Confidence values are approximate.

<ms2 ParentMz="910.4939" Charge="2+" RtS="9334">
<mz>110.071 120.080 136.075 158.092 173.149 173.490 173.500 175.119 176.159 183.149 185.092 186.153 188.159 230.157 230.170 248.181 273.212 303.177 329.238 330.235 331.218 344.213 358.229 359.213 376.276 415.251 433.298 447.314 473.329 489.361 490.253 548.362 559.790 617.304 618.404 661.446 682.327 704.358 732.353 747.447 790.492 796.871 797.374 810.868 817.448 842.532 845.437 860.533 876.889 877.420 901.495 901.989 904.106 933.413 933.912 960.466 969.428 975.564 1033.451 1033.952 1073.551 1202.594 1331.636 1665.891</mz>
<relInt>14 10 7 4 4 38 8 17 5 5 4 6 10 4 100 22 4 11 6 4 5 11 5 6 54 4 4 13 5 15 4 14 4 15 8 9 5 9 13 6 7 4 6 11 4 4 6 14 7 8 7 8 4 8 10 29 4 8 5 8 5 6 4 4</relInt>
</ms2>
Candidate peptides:
* (+229.16)-NAD(-18.01)GYIDLEELK(+229.16), 0.85
* anything else, 0.15
Modified residues: a TMT 6/10/11-plex tag on the N-terminus, dehydration on D3 and a TMT 6/10/11-plex tag on K12 | Precursor mass error: -2.0 ppm | Backbone bonds with an ion: 9 of 11 | Source protein: Troponin C, slow skeletal and cardiac muscles (TNNC1, P63317) | Protein positions: 107-118
Explained peaks: y1+ at 376.276; y2+ at 489.361; y3+ at 618.404; y4+ at 747.447; y5+ at 860.533; y6+ at 975.564; b1+ at 344.213; b2+ at 415.251; b5+ at 732.353; b6+ at 845.437; b7+ at 960.466; b8+ at 1073.551; b9+ at 1202.594; b10+ at 1331.636; a5+ at 704.358; a6+ at 817.448; p-H2O++ at 901.495; p-NH3++ at 901.989; Imm-Y at 136.075; whole tag at 230.170

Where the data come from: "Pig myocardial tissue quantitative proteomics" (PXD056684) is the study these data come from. Sample source (organism): Sus scrofa domesticus. Myocardial proteins were digested with trypsin on 30K filters and labelled with TMT10plex. Peptides were separated on a 50 cm C18 nano-column with a 300 min gradient and analysed on an Orbitrap Fusion by DDA with HCD fragmentation. Sample conditions: strain: Large White; material: myocardial tissue. Digestion enzyme: trypsin. Fragment spectra were generated by HCD and measured on Orbitrap Fusion.